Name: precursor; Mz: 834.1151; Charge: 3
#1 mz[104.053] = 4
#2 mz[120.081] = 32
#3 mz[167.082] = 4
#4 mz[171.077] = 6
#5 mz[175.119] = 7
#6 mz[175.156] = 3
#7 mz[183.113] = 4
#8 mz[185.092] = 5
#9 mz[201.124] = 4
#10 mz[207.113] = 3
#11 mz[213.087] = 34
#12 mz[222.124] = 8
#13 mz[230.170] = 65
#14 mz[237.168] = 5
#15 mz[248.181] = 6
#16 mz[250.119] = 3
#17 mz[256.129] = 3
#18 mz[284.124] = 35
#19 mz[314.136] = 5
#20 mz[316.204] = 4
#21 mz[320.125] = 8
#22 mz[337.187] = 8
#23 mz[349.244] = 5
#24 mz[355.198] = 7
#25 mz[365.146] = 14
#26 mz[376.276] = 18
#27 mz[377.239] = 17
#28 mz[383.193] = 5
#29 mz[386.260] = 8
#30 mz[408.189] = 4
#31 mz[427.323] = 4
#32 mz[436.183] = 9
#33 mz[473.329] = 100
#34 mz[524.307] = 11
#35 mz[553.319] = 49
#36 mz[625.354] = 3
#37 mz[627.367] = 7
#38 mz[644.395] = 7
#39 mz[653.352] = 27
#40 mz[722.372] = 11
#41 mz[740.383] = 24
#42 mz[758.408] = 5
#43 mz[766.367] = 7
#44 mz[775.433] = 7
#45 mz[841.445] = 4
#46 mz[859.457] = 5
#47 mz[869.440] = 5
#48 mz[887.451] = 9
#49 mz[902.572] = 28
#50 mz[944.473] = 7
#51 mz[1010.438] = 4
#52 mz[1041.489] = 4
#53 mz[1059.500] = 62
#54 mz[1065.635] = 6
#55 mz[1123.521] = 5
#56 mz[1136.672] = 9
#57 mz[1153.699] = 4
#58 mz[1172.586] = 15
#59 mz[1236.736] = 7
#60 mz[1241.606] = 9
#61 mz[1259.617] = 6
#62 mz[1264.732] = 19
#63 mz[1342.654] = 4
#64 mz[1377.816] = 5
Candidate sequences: {"[+229.1629]-IK[+229.1629]SDYAQLLEDMQNAFR": "99%"}
Calculated monoisotopic mass: 2499.3197 Da
Mass error: +1.5 ppm
Matched intensity: 24%
Measured neutral mass: 2499.323 Da
Ion assignments: intact tag = 230.170 | immonium F = 120.081 | b4 = 902.572 | b7 = 1264.732 | b6 = 1136.672 | a7 = 1236.736 | y1 = 175.119 | y6 = 766.367 | b5 = 1065.635 | b8 = 1377.816 | y9 = 1123.521 | y8 = 1010.438 | immonium M = 104.053

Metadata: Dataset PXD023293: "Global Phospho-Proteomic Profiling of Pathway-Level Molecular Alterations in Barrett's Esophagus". This one is from Homo sapiens. Sample conditions: material: esophageal biopsy; multiplexed: Barrett's esophagus, paired adjacent normal and non-Barrett's control biopsies. The proteins underwent trypsin digestion. Tandem mass spectra were obtained on Q Exactive HF-X. Processing: isotope clusters collapsed and converted to charge 1; other peaks left as measured.